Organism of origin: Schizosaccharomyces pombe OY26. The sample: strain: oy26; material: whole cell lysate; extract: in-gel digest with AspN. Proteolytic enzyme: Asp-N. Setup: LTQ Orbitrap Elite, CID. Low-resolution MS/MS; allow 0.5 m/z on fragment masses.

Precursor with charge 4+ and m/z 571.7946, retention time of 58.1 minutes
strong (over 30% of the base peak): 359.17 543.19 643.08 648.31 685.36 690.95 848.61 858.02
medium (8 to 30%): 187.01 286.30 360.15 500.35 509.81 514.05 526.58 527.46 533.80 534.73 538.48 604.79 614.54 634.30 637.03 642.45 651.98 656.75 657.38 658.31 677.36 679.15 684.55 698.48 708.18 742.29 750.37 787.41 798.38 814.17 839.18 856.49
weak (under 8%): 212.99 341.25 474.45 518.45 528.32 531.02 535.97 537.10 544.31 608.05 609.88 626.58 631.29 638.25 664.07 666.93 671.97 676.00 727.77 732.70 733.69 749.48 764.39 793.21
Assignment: DVQTGKKLFTLHEESPDPSR [0.99]
Modified residues: none | Chemical formula: C99H158N28O34 | Calculated monoisotopic mass: 2283.1495 Da | Mass error: -0.1 ppm | Matched intensity: 56% | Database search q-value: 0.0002 | Protein match: Transcriptional repressor tup11 (tup11, Q09715) | Residues: 340-359 | Neutral mass: 2283.149 Da | Order taken from the database: D1-V2, G5-K7, T10-L11, P16-D17, P18-R20
Matched peaks:
- 359.17: y3+ +PSR
- 286.30: y5++ +PD
- 658.31: y6+ +S
- 787.41: y7+ +E
- 527.46: y9++ +HE
- 634.30: y11++ +TL
- 708.18: y12++ +F
- 764.39: y13++ +L
- 614.54: y16+++ +GKK
- 648.31: y17+++ +T
- 690.95: y18+++ +Q
- 685.36: b12++
- 749.48: b13++ +E
- 814.17: b14++ +E
- 543.19: b14+++
- 643.08: b17+++ +SPD
- 341.25: y3-H2O+
- 848.61: b15-H2O++
- 187.01: a2+
- 360.15: y3+ 13C